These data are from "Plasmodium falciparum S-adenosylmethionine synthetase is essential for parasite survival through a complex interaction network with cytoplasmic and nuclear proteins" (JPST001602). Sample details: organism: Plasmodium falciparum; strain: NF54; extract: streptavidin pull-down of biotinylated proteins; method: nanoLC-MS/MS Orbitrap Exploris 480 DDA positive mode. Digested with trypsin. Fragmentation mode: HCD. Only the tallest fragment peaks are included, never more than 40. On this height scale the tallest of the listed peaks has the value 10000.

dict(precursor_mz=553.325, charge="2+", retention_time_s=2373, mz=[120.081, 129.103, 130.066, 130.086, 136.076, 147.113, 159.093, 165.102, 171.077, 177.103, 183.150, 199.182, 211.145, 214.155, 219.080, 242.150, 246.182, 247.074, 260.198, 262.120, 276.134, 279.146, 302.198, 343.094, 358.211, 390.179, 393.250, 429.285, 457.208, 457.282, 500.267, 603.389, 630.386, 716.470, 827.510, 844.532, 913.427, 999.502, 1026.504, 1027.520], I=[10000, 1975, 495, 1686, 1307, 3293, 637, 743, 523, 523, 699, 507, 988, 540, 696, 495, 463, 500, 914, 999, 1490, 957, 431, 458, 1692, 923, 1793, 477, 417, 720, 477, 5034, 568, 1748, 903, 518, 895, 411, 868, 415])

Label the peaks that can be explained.
147.113 y1, 246.182 y2, 393.250 y3, 603.389 y5, 302.198 y5++, 716.470 y6, 844.532 y7, 262.120 b3, 390.179 b4, 129.103 y1-H2O, 130.086 y1-NH3, 827.510 y7-NH3, 183.150 internal IP-CO, 211.145 internal IP, 214.155 internal QI-CO, 242.150 internal QI, 276.134 internal FQ, 358.211 internal PIF, 457.282 internal PIFV, 120.081 immonium F

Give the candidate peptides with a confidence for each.
GGFQIPIFVK [0.99]

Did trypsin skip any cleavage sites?
Missed sites: 0.